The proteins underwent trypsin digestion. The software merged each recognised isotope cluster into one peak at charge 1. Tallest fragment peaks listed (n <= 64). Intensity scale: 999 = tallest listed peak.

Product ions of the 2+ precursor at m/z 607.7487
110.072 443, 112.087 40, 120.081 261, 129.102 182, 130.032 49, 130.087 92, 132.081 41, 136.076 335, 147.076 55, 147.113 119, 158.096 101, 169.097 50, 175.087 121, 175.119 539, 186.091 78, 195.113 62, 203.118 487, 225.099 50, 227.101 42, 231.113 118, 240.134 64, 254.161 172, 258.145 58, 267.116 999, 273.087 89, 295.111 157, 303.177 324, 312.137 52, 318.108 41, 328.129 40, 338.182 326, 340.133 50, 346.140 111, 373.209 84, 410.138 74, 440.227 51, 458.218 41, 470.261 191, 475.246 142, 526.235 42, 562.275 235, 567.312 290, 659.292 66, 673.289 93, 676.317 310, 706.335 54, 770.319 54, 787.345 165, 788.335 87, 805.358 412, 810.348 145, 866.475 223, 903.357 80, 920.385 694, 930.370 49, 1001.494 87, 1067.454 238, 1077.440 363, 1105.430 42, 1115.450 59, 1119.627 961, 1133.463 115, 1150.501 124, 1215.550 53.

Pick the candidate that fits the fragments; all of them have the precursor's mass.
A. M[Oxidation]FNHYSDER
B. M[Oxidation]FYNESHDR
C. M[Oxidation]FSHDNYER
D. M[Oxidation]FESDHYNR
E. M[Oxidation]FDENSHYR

M[Oxidation]FDENSHYR, candidate E.

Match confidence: 99%
Ion assignments: y_1 +R = 175.119, y_2 +Y = 338.182, y_3 +H = 475.246, y_4 +S = 562.275, y_5 +N = 676.317, y_6 +E = 805.358, y_7 +D = 920.385, y_8 +F = 1067.454, b_2 +M[Oxidation]F = 295.111, b_3 +D = 410.138, y_3-NH3 = 458.218, y_5-NH3 = 659.292, y_6-H2O = 787.345, y_6-NH3 = 788.335, y_7-NH3 = 903.357, b_2-CH4SO = 231.113, b_3-CH4SO = 346.140, a_2 = 267.116, SH internal = 225.099, Imm-H = 110.072, Imm-R-NH3 = 112.087, Imm-F = 120.081, Imm-Y = 136.076